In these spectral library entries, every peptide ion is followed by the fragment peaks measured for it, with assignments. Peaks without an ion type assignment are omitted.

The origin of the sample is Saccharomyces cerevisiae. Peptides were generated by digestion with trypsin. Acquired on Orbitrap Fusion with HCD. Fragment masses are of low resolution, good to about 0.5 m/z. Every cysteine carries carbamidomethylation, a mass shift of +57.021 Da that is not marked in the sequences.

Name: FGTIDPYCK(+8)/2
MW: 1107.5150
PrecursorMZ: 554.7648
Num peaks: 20
136.0 39 Y immonium
155.1 17 y1
177.1 15 a2
187.1 27 b2-H2O
205.1 23 b2
288.1 20 b3-H2O or y4++
297.1 11 y2-H2O
306.1 21 b3
315.1 39 y2
402.2 11 y6++ or b4-NH3
545.9 21 precursor-H2O++
575.2 100 y4
576.2 32 y4 isotope
690.2 51 y5
691.3 13 y5 isotope
803.4 17 y6
804.3 11 y6 isotope
904.4 15 y7
961.5 29 y8
962.4 18 y8 isotope
ID confidence: 99%

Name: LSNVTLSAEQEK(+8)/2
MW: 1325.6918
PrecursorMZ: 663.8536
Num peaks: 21
155.1 12 y1
173.1 18 a2
201.1 22 b2
297.1 23 b3-H2O
315.1 36 b3
386.2 29 a4
412.3 11 y3
414.1 18 b4
515.4 10 b5
612.3 18 y5
654.7 25 precursor-H2O++
699.3 59 y6
700.3 14 y6 isotope
812.4 43 y7
813.3 18 y7 isotope
913.4 100 y8
914.5 51 y8 isotope
1012.4 17 y9
1013.4 13 y9 isotope
1126.6 11 y10
1127.5 10 y10 isotope
ID confidence: 99%

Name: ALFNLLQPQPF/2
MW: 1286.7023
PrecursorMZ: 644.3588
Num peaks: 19
120.0 12 F immonium
157.1 6 a2
166.1 4 y1
185.1 8 b2
263.2 100 y2
373.2 5 y3-H2O
429.1 3 b4-NH3
446.3 6 b4
471.1 8 y4-NH3
488.2 12 y4
531.3 6 a5
542.2 8 b5-NH3
559.3 13 b5
560.3 5 b5 isotope
616.3 5 y5
655.3 7 b6-NH3
672.3 5 b6
673.3 3 b6 isotope
800.4 4 b7
ID confidence: 99%

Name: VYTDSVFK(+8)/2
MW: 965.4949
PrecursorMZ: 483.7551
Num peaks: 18
120.1 10 F immonium
136.1 100 Y immonium
155.1 13 y1
235.1 71 a2
263.1 14 b2
284.2 10 y2-H2O
302.2 30 y2
364.3 4 b3
401.2 5 y3
474.9 12 precursor-H2O++
488.3 20 y4
489.2 5 y4 isotope
603.3 9 y5
704.4 64 y6
705.4 28 y6 isotope
849.4 12 y7-H2O
867.4 26 y7
868.4 14 y7 isotope
ID confidence: 99%

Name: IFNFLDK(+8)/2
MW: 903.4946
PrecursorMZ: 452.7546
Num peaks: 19
120.1 100 F immonium
137.1 31 y1-H2O
155.0 26 y1
233.1 91 a2
261.1 25 b2
270.1 35 y2
357.1 8 b3-H2O
358.1 8 b3-NH3
365.2 9 y3-H2O
375.2 25 b3
383.2 31 y3
384.2 8 y3 isotope
530.3 23 y4
626.3 8 y5-H2O
627.3 16 y5-NH3
644.3 77 y5
645.3 24 y5 isotope
791.4 86 y6
792.4 40 y6 isotope
ID confidence: 99%

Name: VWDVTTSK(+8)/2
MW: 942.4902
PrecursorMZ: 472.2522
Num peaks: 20
137.1 25 y1-H2O
155.1 17 y1
159.0 24 W immonium
224.1 7 y2-H2O
242.1 27 y2
258.1 41 a2
286.1 24 b2
325.0 7 y3-H2O
343.1 22 y3
401.2 8 b3
426.2 7 y4-H2O
444.2 25 y4
445.0 6 y4 isotope
543.3 18 y5
544.3 7 y5 isotope
640.2 7 y6-H2O
658.3 100 y6
659.3 35 y6 isotope
844.4 45 y7
845.4 21 y7 isotope
ID confidence: 99%